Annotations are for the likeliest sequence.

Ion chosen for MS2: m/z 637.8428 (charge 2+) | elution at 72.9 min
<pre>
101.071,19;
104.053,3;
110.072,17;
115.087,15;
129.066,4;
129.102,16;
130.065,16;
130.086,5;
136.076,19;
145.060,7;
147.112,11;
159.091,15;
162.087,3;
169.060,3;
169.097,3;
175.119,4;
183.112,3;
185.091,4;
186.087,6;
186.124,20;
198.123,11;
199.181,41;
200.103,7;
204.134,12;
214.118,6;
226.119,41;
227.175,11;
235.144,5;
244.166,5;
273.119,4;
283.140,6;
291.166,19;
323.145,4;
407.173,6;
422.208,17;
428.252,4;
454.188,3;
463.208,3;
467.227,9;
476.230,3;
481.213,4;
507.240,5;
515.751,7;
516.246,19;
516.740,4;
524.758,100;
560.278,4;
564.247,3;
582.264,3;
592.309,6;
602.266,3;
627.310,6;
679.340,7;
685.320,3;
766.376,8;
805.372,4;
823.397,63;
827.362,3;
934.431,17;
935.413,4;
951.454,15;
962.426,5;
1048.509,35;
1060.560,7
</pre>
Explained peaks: 101.071 Imm-Q | 104.053 Imm-M | 129.102 y1-18 | 130.086 y1-17 | 145.060 int(GS) | 147.112 y1 | 186.087 int(QG) | 186.124 y2-18 | 198.123 int(PQ-28) | 199.181 a2 | 204.134 y2 | 226.119 int(PQ) | 227.175 b2 | 273.119 int(QGS) | 283.140 int(PQG) | 291.166 y3 | 422.208 y4 | 467.227 y10-18^2+ | 476.230 y10^2+ | 515.751 y11-18^2+ | 516.246 y11-17^2+ | 524.758 y11^2+ | 592.309 y6 | 679.340 y7 | 766.376 y8 | 823.397 y9 | 934.431 y10-17 | 951.454 y10 | 1048.509 y11
Matches:
  LLPQGSSGIMSGK - 0.99
PTMs: none
Theoretical neutral mass: 1273.6700 Da
Explained intensity: 72%
Bond coverage: 10 of 12
Precursor neutral mass: 1273.671 Da
Residues the ladder does not order: G8-I9

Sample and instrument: Sample from Arabidopsis thaliana. The sample: material: seedlings; time: 8 days growth, 6 h biotin labelling; medium: liquid medium; extract: streptavidin-purified biotinylated proteins, on-bead trypsin digest. The peptides come from proteins digested with trypsin. Instrument of acquisition: Q Exactive Plus.